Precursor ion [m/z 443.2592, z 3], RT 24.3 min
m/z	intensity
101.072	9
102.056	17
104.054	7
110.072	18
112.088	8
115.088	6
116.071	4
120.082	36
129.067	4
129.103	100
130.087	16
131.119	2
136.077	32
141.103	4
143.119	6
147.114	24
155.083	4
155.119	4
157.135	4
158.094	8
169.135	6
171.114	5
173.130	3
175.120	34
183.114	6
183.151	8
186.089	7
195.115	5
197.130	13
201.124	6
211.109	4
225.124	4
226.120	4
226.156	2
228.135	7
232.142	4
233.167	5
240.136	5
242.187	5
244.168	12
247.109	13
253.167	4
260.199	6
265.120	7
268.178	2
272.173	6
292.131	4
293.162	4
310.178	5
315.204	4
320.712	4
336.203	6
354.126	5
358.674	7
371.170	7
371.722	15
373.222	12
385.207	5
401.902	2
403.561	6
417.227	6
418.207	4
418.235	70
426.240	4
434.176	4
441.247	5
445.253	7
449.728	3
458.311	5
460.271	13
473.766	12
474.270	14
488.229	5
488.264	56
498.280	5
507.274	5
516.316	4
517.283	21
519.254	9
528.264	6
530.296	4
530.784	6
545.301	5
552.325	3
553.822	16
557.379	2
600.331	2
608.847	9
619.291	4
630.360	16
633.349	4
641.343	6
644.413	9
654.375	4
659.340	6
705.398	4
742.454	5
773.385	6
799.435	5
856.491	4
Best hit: RPYAPINANAIK, 99%
Modifications: none | Elemental formula: C60H98N18O16 | Theoretical neutral mass: 1326.7408 Da | Precursor error: +11.2 ppm | Intensity explained: 30% | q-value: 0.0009 | From protein: Metastasis-associated protein MTA2 (MTA2, O94776) | Taxon: Homo sapiens
Assignments:
112.088  imm. R-NH3
129.103  y1-H2O+
130.087  y1-NH3+
136.077  imm. Y
147.114  y1+
242.187  y2-H2O+
260.199  y2+
293.162  b5++
417.227  b3+
460.271  a4+
488.264  b4+
516.316  y5+
630.360  y6+

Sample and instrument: Sample species: Homo sapiens. Sample conditions: treatment: BRG1 immunoprecipitation; extract: chromatin-bound proteins (RIME); method: Q Exactive HF, data-dependent MS2, label-free. The protein sample was treated with trypsin for digestion. Fragmentation: HCD.